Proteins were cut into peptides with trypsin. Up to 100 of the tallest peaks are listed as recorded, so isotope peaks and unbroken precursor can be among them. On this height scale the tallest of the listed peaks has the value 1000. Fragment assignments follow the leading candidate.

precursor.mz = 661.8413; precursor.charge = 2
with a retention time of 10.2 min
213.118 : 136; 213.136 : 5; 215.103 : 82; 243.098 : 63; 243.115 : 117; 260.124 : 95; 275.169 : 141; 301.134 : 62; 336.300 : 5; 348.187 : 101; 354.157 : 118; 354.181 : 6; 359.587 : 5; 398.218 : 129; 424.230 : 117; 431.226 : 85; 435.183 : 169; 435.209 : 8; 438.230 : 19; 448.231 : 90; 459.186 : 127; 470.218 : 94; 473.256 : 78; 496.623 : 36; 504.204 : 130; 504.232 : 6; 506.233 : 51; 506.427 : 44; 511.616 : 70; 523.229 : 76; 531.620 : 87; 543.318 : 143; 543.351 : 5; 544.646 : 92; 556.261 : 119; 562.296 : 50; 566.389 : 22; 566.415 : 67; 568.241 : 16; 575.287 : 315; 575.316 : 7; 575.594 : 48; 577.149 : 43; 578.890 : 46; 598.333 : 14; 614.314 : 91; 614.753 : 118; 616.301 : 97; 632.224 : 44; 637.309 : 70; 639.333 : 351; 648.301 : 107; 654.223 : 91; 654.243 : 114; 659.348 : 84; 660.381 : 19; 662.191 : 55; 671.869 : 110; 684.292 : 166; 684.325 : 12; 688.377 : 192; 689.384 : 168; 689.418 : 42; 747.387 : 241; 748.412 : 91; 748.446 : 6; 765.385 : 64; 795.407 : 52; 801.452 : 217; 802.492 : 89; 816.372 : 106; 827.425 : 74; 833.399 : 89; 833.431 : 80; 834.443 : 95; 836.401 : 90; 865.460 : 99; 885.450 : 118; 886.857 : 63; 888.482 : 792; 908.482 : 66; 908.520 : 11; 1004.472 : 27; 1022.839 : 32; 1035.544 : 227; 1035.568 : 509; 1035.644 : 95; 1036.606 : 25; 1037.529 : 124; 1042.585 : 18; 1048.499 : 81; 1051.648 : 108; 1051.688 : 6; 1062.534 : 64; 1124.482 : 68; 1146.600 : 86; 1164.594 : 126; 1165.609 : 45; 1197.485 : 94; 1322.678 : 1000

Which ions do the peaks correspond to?
mz,ion
888.482,y8
575.287,y5
1035.544,y9
801.452,y7
688.377,y6
435.183,b3
689.384,y6 isotope
275.169,y3
504.204,b4-H2O
1164.594,y10
348.187,internal-FSI
260.124,a2
1048.499,b8
438.230,y4

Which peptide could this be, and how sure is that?
1. [Carbamidomethyl]-TEFSIIHYAGK, 0.85
2. something unlisted, 0.15

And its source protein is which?
Myosin-11 (Myh11, O08638), residues 573 to 583.